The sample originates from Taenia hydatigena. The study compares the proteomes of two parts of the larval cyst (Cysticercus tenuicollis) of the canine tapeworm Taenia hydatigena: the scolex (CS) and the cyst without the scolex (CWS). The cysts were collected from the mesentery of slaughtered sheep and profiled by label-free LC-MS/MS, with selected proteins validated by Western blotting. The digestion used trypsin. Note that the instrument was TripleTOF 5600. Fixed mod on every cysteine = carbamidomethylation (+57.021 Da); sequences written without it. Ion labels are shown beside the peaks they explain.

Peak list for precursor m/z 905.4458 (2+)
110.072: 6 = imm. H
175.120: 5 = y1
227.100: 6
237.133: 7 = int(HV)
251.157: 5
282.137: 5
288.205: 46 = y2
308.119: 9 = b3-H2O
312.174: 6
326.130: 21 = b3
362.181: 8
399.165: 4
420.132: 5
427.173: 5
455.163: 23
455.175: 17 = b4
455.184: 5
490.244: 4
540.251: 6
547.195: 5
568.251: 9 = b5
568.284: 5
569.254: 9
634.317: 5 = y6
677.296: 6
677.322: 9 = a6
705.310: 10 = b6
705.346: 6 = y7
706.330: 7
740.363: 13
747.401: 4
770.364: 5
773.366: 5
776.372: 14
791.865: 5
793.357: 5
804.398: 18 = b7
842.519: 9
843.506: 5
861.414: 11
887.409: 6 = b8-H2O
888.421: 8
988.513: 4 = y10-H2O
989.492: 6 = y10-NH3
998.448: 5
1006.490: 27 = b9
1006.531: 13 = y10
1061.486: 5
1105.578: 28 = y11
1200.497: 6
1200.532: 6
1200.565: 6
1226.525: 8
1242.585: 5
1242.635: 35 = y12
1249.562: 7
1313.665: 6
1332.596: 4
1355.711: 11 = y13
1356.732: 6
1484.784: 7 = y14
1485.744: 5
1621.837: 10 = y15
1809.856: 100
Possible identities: {"GMHELHVTTVASGSDLR": "secure"}
Chemical formula: C75H124N24O26S
Bonds covered: 11 of 16
Precursor neutral mass: 1808.877 Da